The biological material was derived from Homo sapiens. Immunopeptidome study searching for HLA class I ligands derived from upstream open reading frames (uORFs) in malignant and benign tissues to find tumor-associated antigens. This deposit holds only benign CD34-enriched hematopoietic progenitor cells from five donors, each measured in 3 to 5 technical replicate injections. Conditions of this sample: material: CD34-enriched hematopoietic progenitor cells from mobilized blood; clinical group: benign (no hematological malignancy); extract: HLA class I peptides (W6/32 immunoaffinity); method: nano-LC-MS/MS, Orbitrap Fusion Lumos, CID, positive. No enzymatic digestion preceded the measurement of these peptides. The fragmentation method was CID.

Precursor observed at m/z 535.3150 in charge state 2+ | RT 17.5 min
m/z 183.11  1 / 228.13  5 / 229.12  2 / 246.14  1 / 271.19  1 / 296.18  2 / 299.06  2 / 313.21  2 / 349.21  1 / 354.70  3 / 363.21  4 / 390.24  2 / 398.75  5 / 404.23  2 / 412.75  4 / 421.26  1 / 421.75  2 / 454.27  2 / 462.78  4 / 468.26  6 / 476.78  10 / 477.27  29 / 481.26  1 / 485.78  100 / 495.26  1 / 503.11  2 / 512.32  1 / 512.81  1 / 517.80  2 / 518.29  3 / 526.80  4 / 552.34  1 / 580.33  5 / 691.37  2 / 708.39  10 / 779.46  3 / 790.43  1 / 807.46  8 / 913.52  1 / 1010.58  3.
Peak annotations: 246.14 (y2+ +QV); 913.52 (y8+); 313.21 (b2+ +RR); 363.21 (b6++); 412.75 (b7++ +V); 476.78 (b8++ +Q); 228.13 (y2-H2O+); 229.12 (y2-NH3+); 296.18 (b2-NH3+); 481.26 (b4-NH3+); 580.33 (b5-NH3+); 708.39 (b6-NH3+); 354.70 (b6-NH3++); 807.46 (b7-NH3+); 404.23 (b7-NH3++); 468.26 (b8-NH3++); 526.80 (precursor-NH3++)
Peptide call: RRQGVQVQV [0.99]
PTMs: none
Theoretical neutral mass: 1068.6152 Da
Share of listed intensity explained: 29%
Cleavages seen: 5 of 8
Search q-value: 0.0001
Source protein: Fatty acid synthase (FASN, P49327)
Residues: 1933-1941
Taxon: Homo sapiens
Measured neutral mass: 1068.615 Da
Residues whose order the peaks leave open: Q3-Q6